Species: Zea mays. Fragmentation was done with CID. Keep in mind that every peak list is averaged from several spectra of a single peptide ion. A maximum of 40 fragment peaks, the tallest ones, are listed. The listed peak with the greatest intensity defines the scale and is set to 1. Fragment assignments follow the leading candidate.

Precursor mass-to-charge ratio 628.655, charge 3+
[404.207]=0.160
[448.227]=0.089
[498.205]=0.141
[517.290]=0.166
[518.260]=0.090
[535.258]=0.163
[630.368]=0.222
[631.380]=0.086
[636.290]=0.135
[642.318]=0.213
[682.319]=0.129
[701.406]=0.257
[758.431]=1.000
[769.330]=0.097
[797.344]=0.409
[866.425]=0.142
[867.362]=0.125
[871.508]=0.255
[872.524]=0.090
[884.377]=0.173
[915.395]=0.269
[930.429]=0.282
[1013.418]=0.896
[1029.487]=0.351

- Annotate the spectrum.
  m/z 404.21: y4
m/z 517.29: y5 +I
m/z 630.37: y6 +L
m/z 701.41: y7 +A
m/z 758.43: y8 +G
m/z 871.51: y9 +I
m/z 448.23: b3 +RYQ
m/z 535.26: b4 +S
m/z 682.32: b5 +F
m/z 797.34: b6 +D
m/z 884.38: b7 +S
m/z 1013.42: b8 +E
m/z 867.36: b7-NH3
m/z 498.21: b8-H2O++
m/z 631.38: y6 13C
m/z 872.52: y9 13C

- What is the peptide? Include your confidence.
  RYQSFDSEIGALIEAGK (prob. 0.99)

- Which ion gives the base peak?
  The peak at m/z 758.431 is assigned to y8, which represents the last 8 residues (GALIEAGK), charge 1+.

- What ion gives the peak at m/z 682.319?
  The peak at m/z 682.319 is the ion b5, which here means the first 5 residues (RYQSF), charge 1+.